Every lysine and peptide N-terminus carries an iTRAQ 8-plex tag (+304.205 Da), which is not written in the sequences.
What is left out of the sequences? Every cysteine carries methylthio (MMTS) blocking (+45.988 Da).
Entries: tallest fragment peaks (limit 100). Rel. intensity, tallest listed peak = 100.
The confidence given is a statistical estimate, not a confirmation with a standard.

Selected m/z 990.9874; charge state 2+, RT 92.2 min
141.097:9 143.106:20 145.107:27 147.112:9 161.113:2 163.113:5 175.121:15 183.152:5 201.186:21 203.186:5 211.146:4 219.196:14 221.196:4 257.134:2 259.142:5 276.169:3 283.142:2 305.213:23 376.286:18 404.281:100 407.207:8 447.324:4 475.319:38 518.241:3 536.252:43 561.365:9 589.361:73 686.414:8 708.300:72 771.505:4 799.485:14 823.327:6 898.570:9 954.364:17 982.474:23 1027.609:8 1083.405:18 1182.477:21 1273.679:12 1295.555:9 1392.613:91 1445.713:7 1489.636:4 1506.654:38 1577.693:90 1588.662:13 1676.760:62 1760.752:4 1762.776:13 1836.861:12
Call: VANPIVEMDGDEMTR
Certainty: 0.99
Mods: only the fixed ones
Error: +0.2 ppm
Bond coverage: 13 of 14
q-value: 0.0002
Stretches of unproven order: G10-D11
Fragment ions:
- 175.121: y1+
- 211.146: int. PI
- 259.142: y2-NH3+
- 276.169: y2+
- 283.142: int. ANP
- 305.213: intact tag
- 376.286: a1+
- 404.281: b1+
- 407.207: y3+
- 447.324: a2+
- 475.319: b2+
- 518.241: y4-H2O+
- 536.252: y4+
- 561.365: a3+
- 589.361: b3+
- 686.414: b4+
- 708.300: y6+
- 823.327: y7+
- 898.570: b6+
- 954.364: y8+
- 982.474: p-NH3++
- 1027.609: b7+
- 1083.405: y9+
- 1182.477: y10+
- 1273.679: b9+
- 1295.555: y11+
- 1392.613: y12+
- 1445.713: b11+
- 1489.636: y13-NH3+
- 1506.654: y13+
- 1577.693: y14+

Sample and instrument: Species listed for the study: Lupinus albus and Lupinus mutabilis. Axes ground in liquid nitrogen, Tris buffer extraction, TCA/acetone precipitation, FASP digestion, iTRAQ 8plex labelling, pooled, high-pH reversed-phase fractionation (25 fractions), LC-MS/MS on Q Exactive. Experimental condition: material: embryonic axes; time: 96 h in vitro culture; medium: Heller medium. Protein cleavage by trypsin. Instrument used: Q Exactive.